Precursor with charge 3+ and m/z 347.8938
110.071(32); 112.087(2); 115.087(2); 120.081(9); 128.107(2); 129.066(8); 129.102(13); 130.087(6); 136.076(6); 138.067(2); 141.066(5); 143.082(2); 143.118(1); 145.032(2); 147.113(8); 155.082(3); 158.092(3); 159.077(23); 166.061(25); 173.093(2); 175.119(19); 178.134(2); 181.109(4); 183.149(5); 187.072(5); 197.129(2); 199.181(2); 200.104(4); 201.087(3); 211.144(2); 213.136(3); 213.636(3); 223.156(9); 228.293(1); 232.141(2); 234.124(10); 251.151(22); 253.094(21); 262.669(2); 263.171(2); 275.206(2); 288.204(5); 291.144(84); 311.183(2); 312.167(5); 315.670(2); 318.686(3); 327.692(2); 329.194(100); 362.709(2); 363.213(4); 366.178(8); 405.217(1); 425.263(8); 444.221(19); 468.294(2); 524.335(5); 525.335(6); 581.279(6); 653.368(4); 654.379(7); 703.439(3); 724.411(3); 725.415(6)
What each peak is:
y(1) +K 147.11
y(2) +K 275.21
y(6) 703.44
b(6) 654.38
b(6)²⁺ 327.69
y(1)-H2O 129.10
y(1)-NH3 130.09
b(6)-H2O²⁺ 318.69
Possible sequences: {"KPIIDSLKK": "30%", "IPKLSDLKK": "30%"}
Another sequence also explains some of the peaks.
Precursor neutral mass: 1040.660 Da

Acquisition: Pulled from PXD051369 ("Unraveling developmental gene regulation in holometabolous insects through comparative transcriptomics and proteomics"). In terms of species, the sample is from Bombyx mori. Recorded for this sample: material: whole animal; time: pupa, day 3 post-pupation; stage: pupa. The digest was prepared with trypsin. Instrument and fragmentation method: Orbitrap Exploris 480, HCD.